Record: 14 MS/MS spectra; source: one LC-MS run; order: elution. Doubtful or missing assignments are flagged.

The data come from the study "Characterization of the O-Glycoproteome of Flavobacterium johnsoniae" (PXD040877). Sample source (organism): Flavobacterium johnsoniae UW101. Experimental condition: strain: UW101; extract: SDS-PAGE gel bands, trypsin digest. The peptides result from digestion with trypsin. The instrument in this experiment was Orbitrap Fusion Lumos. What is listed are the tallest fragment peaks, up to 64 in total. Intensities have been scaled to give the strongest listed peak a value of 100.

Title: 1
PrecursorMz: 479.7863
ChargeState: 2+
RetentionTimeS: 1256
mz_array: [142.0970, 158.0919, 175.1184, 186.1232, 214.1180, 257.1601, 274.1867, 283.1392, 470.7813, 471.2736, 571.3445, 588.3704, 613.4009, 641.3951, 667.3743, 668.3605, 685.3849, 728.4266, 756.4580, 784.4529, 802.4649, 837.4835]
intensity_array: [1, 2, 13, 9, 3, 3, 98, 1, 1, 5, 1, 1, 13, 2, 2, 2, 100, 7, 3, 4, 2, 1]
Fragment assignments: no assignments
First choice: not identified

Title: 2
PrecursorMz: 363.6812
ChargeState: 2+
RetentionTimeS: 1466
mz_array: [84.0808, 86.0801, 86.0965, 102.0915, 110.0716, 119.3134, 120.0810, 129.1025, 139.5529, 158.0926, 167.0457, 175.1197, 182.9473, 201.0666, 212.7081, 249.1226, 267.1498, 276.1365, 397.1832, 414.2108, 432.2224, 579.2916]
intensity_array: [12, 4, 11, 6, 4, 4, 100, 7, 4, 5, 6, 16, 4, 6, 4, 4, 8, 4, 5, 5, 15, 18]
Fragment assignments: no assignments
First choice: no peptide assigned

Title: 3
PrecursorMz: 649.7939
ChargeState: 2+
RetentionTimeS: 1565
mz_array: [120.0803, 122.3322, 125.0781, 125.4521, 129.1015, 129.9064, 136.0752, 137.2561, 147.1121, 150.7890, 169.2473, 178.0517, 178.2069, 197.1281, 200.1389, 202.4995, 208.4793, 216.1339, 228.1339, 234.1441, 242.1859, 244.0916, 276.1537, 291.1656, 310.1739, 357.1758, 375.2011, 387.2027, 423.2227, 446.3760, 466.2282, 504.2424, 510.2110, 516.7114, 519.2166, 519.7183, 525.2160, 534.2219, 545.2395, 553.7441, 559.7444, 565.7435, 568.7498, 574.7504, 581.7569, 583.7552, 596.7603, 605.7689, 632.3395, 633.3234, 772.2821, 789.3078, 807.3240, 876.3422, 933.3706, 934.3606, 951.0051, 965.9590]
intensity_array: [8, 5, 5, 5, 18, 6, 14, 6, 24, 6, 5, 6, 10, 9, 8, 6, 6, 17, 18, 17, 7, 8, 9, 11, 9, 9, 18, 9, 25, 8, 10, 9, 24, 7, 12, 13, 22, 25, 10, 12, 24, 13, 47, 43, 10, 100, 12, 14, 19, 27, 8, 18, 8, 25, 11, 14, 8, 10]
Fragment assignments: no assignments
First choice: unassigned

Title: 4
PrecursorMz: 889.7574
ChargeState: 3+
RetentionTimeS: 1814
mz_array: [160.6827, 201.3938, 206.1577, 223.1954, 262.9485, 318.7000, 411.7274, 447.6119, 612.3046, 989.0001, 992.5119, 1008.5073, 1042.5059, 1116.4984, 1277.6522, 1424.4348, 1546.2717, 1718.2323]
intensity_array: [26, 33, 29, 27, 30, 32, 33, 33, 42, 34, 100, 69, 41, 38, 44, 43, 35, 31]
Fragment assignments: no assignments
First choice: unassigned

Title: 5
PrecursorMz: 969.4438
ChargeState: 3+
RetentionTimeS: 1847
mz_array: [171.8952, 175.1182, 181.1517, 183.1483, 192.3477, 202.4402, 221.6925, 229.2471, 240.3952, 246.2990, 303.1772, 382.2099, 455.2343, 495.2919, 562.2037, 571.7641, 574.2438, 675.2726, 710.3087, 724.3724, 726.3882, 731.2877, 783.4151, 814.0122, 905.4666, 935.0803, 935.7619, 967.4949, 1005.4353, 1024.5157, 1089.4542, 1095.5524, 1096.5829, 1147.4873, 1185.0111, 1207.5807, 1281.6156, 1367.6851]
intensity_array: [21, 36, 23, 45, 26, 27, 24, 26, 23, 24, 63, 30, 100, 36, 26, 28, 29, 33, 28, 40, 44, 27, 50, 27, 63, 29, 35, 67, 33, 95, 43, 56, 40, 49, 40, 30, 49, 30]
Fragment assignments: no assignments
First choice: unknown

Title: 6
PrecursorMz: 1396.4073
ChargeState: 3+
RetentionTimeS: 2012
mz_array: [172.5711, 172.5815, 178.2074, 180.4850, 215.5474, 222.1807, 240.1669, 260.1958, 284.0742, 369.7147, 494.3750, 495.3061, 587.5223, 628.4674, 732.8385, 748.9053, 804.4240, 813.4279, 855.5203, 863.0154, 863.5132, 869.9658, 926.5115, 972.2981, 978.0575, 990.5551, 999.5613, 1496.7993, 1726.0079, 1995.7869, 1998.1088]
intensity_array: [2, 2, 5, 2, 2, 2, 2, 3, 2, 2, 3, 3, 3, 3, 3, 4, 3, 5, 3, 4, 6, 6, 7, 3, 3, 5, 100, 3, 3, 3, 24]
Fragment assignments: no assignments
First choice: unassigned

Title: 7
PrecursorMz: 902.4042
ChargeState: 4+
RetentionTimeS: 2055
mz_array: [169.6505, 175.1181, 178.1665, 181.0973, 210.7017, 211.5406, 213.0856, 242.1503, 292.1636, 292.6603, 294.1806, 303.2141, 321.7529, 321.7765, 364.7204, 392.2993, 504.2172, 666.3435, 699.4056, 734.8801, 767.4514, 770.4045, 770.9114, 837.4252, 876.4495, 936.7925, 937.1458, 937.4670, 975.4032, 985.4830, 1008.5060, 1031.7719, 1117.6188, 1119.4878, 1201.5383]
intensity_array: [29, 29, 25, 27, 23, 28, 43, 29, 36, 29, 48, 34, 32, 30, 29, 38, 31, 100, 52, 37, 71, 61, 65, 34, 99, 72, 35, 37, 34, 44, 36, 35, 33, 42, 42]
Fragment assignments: no assignments
First choice: unknown

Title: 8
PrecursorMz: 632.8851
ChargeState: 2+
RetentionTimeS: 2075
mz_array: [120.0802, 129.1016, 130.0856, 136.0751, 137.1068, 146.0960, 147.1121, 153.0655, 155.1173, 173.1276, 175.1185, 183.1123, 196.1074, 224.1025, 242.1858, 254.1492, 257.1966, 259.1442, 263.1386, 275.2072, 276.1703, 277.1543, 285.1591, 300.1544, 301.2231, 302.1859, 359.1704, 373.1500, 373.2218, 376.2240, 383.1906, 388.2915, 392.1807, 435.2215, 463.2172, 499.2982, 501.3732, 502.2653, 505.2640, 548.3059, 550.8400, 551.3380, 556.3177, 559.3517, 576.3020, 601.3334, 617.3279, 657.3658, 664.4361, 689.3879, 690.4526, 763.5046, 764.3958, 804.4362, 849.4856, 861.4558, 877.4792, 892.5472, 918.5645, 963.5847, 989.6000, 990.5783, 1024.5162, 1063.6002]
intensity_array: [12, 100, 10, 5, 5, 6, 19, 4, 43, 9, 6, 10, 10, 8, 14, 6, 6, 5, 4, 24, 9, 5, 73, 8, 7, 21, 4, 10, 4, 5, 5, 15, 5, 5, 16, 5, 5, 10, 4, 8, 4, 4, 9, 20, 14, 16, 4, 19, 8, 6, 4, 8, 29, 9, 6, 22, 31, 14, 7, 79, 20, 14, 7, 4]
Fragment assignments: no assignments
First choice: unknown

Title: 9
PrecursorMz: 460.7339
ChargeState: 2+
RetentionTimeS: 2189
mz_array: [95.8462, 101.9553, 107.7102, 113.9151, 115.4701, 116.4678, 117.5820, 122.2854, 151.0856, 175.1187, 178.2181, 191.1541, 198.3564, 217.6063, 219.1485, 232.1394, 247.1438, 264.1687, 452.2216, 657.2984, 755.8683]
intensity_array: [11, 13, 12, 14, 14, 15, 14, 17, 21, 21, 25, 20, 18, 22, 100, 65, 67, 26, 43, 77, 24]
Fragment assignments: no assignments
First choice: not identified

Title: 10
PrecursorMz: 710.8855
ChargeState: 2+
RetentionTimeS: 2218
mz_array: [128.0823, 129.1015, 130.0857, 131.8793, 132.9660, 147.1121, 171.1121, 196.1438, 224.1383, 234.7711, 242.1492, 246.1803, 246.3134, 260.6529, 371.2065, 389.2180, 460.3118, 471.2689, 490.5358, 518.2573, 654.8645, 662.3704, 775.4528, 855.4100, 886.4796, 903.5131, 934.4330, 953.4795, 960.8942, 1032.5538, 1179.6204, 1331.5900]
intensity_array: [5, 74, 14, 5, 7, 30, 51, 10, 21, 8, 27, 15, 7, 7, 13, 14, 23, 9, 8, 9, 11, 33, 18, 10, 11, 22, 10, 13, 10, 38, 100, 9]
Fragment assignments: no assignments
First choice: none found

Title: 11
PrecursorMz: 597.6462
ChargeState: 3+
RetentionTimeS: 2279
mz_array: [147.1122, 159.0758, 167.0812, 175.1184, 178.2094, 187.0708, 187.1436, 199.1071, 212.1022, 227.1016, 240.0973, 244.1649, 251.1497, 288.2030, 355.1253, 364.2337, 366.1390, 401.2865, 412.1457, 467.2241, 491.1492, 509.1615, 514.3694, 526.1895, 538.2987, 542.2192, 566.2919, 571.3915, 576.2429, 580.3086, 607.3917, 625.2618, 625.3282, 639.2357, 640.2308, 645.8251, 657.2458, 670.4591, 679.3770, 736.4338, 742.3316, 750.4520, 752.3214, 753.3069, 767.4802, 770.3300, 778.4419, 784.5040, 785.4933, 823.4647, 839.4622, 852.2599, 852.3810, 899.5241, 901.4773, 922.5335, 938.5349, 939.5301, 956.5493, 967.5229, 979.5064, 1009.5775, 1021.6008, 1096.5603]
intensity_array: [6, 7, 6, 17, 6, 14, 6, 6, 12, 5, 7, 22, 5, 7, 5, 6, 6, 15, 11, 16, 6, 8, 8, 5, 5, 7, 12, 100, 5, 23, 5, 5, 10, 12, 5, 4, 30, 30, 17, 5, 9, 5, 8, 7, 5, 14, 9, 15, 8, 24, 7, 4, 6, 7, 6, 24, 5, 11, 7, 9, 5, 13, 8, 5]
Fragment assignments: no assignments
First choice: unknown

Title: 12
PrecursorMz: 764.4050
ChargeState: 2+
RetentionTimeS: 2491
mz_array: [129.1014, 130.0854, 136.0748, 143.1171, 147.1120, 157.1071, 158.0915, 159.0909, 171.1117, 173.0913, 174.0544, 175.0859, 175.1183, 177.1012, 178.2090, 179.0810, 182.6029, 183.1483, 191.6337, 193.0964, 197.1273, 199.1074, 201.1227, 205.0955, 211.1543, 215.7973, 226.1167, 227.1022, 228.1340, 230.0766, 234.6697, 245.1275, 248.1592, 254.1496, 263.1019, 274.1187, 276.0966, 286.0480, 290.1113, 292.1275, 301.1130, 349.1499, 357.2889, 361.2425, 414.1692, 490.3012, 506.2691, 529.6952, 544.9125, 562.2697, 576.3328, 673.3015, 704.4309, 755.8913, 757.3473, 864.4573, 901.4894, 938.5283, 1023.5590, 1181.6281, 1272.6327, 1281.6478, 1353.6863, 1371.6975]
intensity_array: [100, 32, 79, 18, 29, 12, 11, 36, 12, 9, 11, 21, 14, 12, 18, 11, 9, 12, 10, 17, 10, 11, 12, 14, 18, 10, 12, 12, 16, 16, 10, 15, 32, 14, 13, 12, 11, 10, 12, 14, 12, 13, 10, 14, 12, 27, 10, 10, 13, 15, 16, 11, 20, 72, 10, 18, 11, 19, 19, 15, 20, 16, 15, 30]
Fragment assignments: 175.1183 (y(1) +R); 562.2697 (y(5)); 1272.6327 (y(11)); 1371.6975 (y(12) +V); 506.2691 (b(4)); 1023.5590 (b(9)); 1353.6863 (b(12) +WSG); 157.1071 (y(1)-H2O); 158.0915 (y(1)-NH3); 755.8913 (prec-NH3²⁺); 274.1187 (internal-SFG-H2O); 292.1275 (internal-SFG); 136.0748 (imm. Y); 159.0909 (imm. W)
First choice: RVYSILSFGWSGR (confidence 0.90)

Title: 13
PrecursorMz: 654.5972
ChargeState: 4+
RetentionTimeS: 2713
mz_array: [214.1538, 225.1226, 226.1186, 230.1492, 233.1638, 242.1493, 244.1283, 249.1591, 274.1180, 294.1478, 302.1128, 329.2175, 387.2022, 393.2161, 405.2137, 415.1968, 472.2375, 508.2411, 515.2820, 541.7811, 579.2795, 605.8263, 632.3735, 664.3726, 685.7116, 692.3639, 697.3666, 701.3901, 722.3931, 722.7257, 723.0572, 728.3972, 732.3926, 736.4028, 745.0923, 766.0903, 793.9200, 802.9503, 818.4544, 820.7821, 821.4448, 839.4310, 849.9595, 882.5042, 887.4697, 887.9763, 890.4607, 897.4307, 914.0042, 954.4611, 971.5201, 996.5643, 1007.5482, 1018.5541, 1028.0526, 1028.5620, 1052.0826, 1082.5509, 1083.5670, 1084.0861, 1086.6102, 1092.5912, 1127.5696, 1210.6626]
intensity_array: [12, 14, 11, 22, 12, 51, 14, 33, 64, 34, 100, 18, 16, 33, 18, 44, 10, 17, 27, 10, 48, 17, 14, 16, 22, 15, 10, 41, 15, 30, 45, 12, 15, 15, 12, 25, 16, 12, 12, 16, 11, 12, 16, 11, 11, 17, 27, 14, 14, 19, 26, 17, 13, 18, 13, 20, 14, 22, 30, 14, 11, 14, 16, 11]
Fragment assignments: no assignments
First choice: no peptide assigned

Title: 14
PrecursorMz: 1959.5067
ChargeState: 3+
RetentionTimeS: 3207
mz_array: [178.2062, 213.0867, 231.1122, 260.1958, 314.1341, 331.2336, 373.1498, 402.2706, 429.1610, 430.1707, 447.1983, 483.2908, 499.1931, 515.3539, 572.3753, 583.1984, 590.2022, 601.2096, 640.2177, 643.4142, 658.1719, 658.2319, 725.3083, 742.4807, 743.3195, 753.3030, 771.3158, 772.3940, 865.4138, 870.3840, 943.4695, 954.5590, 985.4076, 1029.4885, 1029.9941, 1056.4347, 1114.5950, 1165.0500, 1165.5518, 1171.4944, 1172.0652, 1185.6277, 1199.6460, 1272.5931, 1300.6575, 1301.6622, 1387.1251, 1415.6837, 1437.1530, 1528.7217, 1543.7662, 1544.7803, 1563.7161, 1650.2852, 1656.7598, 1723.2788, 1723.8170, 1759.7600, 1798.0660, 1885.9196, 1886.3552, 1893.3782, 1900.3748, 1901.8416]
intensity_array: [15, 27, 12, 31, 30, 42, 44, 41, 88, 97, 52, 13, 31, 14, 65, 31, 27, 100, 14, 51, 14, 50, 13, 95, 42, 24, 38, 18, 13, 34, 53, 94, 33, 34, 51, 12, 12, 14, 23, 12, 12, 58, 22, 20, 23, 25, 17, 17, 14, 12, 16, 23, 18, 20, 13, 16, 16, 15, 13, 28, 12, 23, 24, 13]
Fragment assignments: no assignments
First choice: not identified